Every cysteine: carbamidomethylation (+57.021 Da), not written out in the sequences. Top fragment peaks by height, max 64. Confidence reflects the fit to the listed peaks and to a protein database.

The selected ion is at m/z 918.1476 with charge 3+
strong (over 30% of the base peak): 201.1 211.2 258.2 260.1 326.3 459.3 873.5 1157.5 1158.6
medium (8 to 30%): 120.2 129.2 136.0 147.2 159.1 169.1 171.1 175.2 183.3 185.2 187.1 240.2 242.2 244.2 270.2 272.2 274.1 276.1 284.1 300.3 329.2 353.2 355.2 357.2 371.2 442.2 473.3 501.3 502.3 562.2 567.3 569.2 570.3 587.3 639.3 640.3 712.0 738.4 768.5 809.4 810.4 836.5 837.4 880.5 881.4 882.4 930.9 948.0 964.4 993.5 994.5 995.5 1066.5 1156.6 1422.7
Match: LGVTTSWFDPLIGADITQHIQPNTK
How sure: 99%
Modifications: none; Molecular formula: C125H194N32O38; Error: -0.8 ppm; Matched intensity: 36%; Backbone bonds with an ion: 13 of 24; Observed mass: 2751.421 Da
Annotated peaks: 120.2 = imm(F), 129.2 = y1-H2O, 147.2 = y1, 159.1 = imm(W), 171.1 = b2, 242.2 = a3, 270.2 = b3, 353.2 = b4-H2O, 371.2 = b4, 459.3 = y4, 570.3 = y5-NH3, 587.3 = y5, 712.0 = y13++, 768.5 = y14++, 837.4 = y7, 873.5 = y16++, 880.5 = y24+++, 930.9 = y17++, 1066.5 = y9, 1422.7 = y13

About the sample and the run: The sample: organism: Salmonella enterica serovar Typhimurium; material: cells; medium: M9CA medium with glucose. The peptides result from digestion with trypsin. Acquisition was done on Orbitrap Fusion Lumos. MS2 resolution: low (0.5 m/z tolerance).